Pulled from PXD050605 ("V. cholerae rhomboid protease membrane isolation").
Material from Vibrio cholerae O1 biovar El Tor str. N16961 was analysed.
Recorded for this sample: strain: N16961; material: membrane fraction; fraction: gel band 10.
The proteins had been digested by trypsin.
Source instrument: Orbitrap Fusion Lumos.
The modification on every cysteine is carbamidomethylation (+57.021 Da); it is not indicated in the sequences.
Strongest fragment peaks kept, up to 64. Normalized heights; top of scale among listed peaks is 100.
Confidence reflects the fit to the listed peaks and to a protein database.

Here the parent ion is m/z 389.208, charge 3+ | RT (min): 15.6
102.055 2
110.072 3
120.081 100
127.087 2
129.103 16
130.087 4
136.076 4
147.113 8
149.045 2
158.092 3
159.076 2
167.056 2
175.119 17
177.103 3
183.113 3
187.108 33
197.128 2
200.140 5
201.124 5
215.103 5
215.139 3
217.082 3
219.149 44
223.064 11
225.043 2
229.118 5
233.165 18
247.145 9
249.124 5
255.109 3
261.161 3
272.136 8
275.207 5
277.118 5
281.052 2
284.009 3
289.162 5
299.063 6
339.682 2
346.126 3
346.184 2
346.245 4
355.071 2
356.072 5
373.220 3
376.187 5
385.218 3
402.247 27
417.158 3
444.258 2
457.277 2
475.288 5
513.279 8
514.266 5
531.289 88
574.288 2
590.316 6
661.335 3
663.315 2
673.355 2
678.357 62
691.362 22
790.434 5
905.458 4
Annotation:
y1: 147.113
y2: 275.207
y3: 346.245
y4: 475.288
y5: 590.316
y6: 691.362
y6^2: 346.184
y7: 790.434
y8: 905.458
b2: 261.161
b3: 376.187
y1-18: 129.103
y1-17: 130.087
y4-18: 457.277
y6-18: 673.355
a2: 233.165
int. TDE: 346.126
imm. E: 102.055
imm. F: 120.081
Best candidate: FLDVTDEAKK
Probability: 0.99
Could also be: none
Mods: none
Calculated mass: 1164.6027 Da
From protein: MSHA pilin protein MshB (VC_0408, Q9KUV4)
Taxon: Vibrio cholerae
Stretches of unproven order: F1-L2